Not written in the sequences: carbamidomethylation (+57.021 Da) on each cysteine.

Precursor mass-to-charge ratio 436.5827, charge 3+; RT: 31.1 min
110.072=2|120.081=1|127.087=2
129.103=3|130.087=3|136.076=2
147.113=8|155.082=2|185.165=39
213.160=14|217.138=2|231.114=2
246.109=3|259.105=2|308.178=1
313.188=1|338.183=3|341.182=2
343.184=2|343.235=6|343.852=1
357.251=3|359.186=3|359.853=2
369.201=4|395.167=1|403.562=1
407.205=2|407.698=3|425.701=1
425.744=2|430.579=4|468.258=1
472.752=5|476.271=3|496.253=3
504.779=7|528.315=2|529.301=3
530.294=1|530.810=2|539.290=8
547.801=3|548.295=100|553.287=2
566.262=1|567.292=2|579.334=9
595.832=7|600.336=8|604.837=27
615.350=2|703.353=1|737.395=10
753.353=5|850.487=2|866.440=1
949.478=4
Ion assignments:
- 110.072: imm H
- 129.103: y1-18
- 130.087: y1-17
- 147.113: y1
- 185.165: a2
- 213.160: b2
- 246.109: SGT internal
- 343.235: y3
- 369.201: y7^2
- 395.167: HAGQ[+0.9840] internal
- 403.562: y12^3
- 425.744: y8^2
- 430.579: parent-18^3
- 476.271: y9^2
- 504.779: y10^2
- 529.301: y5
- 539.290: y11-18^2
- 548.295: y11^2
- 595.832: y12-18^2
- 600.336: y6
- 604.837: y12^2
- 737.395: y7
- 850.487: y8
Peptide call: VLSGTIHAGQ[+0.9840]PVK (0.99)
Modified residues: deamidation on Q10
Molecular formula: C58H98N16O18
Monoisotopic mass: 1306.7245 Da
Precursor mass error: +1.4 ppm
Explained intensity: 77%
Cleavages seen: 10 of 12
Organism: Homo sapiens
Neutral mass: 1306.726 Da
Stretches of unproven order: G9-Q10, P11-V12

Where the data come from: Sample organism: Homo sapiens. Digestion protease: trypsin. Note that fragmentation was by HCD.